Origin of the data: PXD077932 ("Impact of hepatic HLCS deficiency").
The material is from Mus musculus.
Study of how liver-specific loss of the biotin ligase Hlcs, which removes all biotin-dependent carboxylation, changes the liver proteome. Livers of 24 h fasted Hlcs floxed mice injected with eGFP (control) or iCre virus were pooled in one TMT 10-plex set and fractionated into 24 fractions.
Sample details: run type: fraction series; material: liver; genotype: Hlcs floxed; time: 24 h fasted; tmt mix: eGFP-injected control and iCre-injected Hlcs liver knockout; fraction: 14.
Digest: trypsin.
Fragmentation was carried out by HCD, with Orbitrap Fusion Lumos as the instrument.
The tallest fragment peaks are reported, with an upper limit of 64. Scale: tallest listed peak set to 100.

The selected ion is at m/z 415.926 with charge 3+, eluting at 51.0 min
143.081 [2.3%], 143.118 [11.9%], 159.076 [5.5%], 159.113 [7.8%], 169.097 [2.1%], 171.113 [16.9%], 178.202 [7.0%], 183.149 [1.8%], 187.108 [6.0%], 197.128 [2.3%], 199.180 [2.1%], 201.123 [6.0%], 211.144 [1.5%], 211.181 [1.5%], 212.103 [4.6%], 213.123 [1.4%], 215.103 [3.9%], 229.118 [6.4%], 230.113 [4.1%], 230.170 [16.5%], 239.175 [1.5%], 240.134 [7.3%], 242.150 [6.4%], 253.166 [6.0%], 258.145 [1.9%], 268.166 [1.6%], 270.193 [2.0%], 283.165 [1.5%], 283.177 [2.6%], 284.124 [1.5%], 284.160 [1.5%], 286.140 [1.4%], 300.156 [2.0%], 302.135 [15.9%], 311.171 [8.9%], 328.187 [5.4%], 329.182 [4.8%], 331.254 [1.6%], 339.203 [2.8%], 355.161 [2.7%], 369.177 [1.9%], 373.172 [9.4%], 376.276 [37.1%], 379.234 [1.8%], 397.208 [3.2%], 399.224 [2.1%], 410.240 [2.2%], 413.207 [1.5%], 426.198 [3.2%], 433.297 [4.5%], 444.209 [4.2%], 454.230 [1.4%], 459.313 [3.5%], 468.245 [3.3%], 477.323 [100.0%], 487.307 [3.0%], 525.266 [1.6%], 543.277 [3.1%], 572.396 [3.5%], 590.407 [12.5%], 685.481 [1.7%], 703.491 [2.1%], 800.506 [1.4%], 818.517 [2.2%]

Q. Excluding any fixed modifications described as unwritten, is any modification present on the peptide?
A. Yes. Modification entry: a TMT 6/10/11-plex tag on K10.

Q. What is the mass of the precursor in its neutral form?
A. Taking the proton mass 1.00728 off the m/z and then multiplying by 3 gives 1244.756 Da.

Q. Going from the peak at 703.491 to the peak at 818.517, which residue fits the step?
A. The distance between the peaks is 115.026, which fits the residue mass of aspartate (D), 115.027.

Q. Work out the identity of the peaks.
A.
y1 +K[+229.1629]: 376.276
y2 +T: 477.323
y3 +I: 590.407
y4 +L: 703.491
y5 +D: 818.517
b2 +VA: 171.113
b3 +A: 242.150
b4 +S: 329.182
b6 +VD: 543.277
y2-H2O: 459.313
y3-H2O: 572.396
y4-H2O: 685.481
y5-H2O: 800.506
b4-H2O: 311.171
b5-H2O: 410.240
b6-H2O: 525.266
a2: 143.118
internal AA: 143.081
internal AS: 159.076
internal SV-CO: 159.113
internal SV-H2O: 169.097
internal SV: 187.108
internal DL-CO: 201.123
internal AAS-H2O: 212.103
internal VD: 215.103
internal DL: 229.118
internal AAS: 230.113
internal ASV-H2O: 240.134
internal ASV: 258.145
internal SVD-H2O: 284.124
internal SVD: 302.135
internal VDL: 328.187
internal ASVD: 373.172
whole tag: 230.170

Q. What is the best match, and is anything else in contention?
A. VAASVDLITK[+229.1629], near certain, 99%

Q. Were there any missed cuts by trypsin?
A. Missed cleavages: none.

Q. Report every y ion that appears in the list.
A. y1, y2, y3, y4 and y5.

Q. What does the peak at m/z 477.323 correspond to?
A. Assignment for m/z 477.323: y2, i.e. the last 2 residues (TK), charge 1+.

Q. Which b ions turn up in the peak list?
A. b2, b3, b4 and b6.